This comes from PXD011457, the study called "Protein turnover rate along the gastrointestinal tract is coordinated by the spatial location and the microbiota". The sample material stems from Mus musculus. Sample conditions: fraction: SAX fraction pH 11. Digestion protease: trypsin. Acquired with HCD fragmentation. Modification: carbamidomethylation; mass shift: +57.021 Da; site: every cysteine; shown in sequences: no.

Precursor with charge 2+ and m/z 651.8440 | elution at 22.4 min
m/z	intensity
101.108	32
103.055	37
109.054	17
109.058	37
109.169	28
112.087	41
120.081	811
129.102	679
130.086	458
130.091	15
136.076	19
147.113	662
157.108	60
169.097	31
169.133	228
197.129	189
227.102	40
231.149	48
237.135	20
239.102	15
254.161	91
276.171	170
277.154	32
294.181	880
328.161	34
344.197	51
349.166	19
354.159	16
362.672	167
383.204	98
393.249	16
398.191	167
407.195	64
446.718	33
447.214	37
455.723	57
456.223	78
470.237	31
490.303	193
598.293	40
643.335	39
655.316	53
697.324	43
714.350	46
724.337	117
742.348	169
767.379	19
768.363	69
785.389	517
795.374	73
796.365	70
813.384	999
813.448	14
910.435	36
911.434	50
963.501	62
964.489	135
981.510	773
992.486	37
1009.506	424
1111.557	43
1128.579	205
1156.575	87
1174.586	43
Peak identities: [(147.113, "y_1+ +K"), (294.181, "y_2+ +F"), (393.249, "y_3+ +V"), (490.303, "y_4+ +P"), (254.161, "b_2+ +RP"), (383.204, "b_3+ +E"), (470.237, "b_4+ +S"), (598.293, "b_5+ +Q"), (655.316, "b_6+ +G"), (328.161, "b_6++"), (742.348, "b_7+ +S"), (813.384, "b_8+ +A"), (407.195, "b_8++"), (910.435, "b_9+ +P"), (455.723, "b_9++"), (1009.506, "b_10+ +V"), (1156.575, "b_11+ +F"), (129.102, "y_1-H2O+"), (130.086, "y_1-NH3+"), (276.171, "y_2-H2O+"), (277.154, "y_2-NH3+"), (344.197, "y_7-H2O++"), (237.135, "b_2-NH3+"), (724.337, "b_7-H2O+"), (362.672, "b_7-H2O++"), (795.374, "b_8-H2O+"), (796.365, "b_8-NH3+"), (398.191, "b_8-H2O++"), (446.718, "b_9-H2O++"), (992.486, "b_10-NH3+"), (714.350, "a_7+"), (785.389, "a_8+"), (981.510, "a_10+"), (1128.579, "a_11+"), (643.335, "parent-NH3++"), (169.097, "internal AP"), (169.133, "internal PV-CO"), (197.129, "internal PV"), (227.102, "internal PE"), (101.108, "K immonium"), (112.087, "R-NH3 immonium"), (120.081, "F immonium")]
Leading candidate: RPESQGSAPVFK
Reliability: 99%
Mods: none
Monoisotopic mass: 1301.6728 Da
Precursor error: +0.5 ppm
Matched intensity: 91%
Taxon: Mus musculus
Precursor neutral mass: 1301.673 Da